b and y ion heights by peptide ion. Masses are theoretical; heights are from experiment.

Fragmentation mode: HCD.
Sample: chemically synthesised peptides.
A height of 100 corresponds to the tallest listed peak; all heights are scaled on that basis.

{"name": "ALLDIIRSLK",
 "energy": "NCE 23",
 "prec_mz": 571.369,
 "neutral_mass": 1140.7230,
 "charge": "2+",
 "peaks": [[147.11, 28, "y1+"], [185.13, 54, "b2+"], [260.20, 4, "y2+"], [298.21, 15, "b3+"], [347.23, 9, "y3+"], [365.25, 5, "y6++"], [413.24, 38, "b4+"], [422.77, 13, "y7++"], [441.77, 8, "b8++"], [479.31, 100, "y8++"], [498.32, 7, "b9++"], [503.33, 16, "y4+"], [526.32, 15, "b5+"], [535.85, 22, "y9++"], [616.41, 36, "y5+"], [729.50, 41, "y6+"], [795.51, 5, "b7+"], [844.53, 76, "y7+"], [882.54, 17, "b8+"], [957.61, 64, "y8+"], [995.62, 49, "b9+"]]}

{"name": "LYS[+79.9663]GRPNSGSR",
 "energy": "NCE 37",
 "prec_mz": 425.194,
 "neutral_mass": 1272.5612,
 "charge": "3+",
 "peaks": [[175.12, 32, "y1+"], [262.15, 2, "y2+"], [309.15, 20, "y6++"], [319.17, 7, "y3+"], [387.20, 4, "y7++"], [406.20, 14, "y4+"], [415.71, 45, "y8++"], [520.25, 12, "y5+"], [617.30, 100, "y6+"]]}

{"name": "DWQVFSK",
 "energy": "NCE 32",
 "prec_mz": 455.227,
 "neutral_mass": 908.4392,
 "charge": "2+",
 "peaks": [[147.11, 38, "y1+"], [234.14, 97, "y2+"], [302.11, 46, "b2+"], [381.21, 100, "y3+"], [397.71, 3, "y6++"], [430.17, 16, "b3+"], [480.28, 64, "y4+"], [529.24, 3, "b4+"], [608.34, 81, "y5+"], [794.42, 2, "y6+"]]}

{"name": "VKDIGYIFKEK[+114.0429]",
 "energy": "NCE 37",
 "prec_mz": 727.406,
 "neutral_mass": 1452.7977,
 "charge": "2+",
 "peaks": [[228.17, 36, "b2+"], [261.16, 50, "y1+"], [343.20, 65, "b3+"], [390.20, 25, "y2+"], [518.29, 100, "y3+"], [665.36, 74, "y4+"], [778.45, 26, "y5+"], [936.52, 4, "b8+"], [941.51, 13, "y6+"], [998.53, 33, "y7+"], [1111.61, 18, "y8+"], [1226.64, 12, "y9+"]]}

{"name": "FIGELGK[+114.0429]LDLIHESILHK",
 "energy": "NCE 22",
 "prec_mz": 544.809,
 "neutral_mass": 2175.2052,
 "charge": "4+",
 "peaks": [[261.16, 12, "b2+"], [430.24, 1, "b7++"], [432.24, 1, "y7++"], [447.22, 1, "b4+"], [520.64, 2, "y12+++"], [539.64, 3, "y13+++"], [544.29, 27, "b9++"], [560.31, 1, "b5+"], [577.34, 6, "y14+++"], [602.84, 5, "y10++"], [620.35, 2, "y15+++"], [639.36, 100, "y16+++"], [659.38, 10, "y11++"], [677.05, 10, "y17+++"], [677.37, 12, "b17+++"], [808.96, 3, "y13++"], [865.50, 1, "y14++"]]}